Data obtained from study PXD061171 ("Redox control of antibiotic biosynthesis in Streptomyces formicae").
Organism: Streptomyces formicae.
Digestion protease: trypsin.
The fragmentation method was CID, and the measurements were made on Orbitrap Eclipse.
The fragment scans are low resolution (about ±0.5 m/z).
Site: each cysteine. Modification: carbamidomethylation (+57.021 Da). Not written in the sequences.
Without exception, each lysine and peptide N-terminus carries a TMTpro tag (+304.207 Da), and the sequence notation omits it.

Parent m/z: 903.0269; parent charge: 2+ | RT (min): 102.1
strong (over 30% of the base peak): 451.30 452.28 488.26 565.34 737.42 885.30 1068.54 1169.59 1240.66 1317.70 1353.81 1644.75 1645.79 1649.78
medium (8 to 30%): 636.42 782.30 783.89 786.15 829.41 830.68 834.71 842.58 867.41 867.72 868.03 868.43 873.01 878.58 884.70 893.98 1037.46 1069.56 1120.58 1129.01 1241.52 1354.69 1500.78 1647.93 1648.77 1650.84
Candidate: FIATPALLADLAER
How sure: 0.90
Competing matches: n/a
Mass error: -1.5 ppm
Matched intensity: 45%
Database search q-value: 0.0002
Source protein: Isopenicillin N-epimerase (KY5_0714, A0A291Q2A3)
Taxon: Streptomyces formicae
Ions assigned: 452.28 b1, 488.26 y4, 565.34 b2, 636.42 b3, 737.42 b4, 893.98 parent-H2O 2+, 1068.54 y10, 1069.56 y10 iso1, 1169.59 y11, 1240.66 y12, 1241.52 y12 iso1, 1317.70 b10, 1353.81 y13, 1354.69 y13 iso1